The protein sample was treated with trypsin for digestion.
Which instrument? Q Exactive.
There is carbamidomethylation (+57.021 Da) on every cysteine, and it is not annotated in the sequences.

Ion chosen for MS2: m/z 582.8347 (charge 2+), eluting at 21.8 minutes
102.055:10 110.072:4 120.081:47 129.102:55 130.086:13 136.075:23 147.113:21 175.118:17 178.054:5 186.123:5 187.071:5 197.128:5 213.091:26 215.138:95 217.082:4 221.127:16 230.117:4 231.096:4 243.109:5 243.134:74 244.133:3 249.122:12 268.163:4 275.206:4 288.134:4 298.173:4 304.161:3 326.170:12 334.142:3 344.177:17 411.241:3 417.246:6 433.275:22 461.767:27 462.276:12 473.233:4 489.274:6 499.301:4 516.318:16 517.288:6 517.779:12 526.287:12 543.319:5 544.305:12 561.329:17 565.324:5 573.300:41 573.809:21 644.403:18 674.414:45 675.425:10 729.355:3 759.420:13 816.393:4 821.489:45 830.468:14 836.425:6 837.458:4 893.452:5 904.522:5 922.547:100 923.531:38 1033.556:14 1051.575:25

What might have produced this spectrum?
* LETFLQGTKK 99%

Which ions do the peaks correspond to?
147.113 [y1], 275.206 [y2], 433.275 [y4], 561.329 [y5], 674.414 [y6], 821.489 [y7], 411.241 [y7(2+)], 922.547 [y8], 461.767 [y8(2+)], 1051.575 [y9], 526.287 [y9(2+)], 243.134 [b2], 344.177 [b3], 129.102 [y1-H2O], 130.086 [y1-NH3], 543.319 [y5-H2O], 544.305 [y5-NH3], 904.522 [y8-H2O], 1033.556 [y9-H2O], 517.288 [y9-H2O(2+)], 517.779 [y9-NH3(2+)], 326.170 [b3-H2O], 473.233 [b4-H2O], 215.138 [a2], 221.127 [TF-CO internal], 231.096 [ET internal], 249.122 [TF internal], 102.055 [immonium E], 120.081 [immonium F]

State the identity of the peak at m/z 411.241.
The peak at m/z 411.241 is assigned to y7(2+), which represents the last 7 residues (FLQGTKK), charge 2+.

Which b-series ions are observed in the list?
b2 and b3.

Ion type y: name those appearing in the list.
y1, y2, y4, y5, y6, y7, y8 and y9.

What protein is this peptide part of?
Putative aldehyde dehydrogenase DhaS (dhaS, O34660), residues 12 to 21.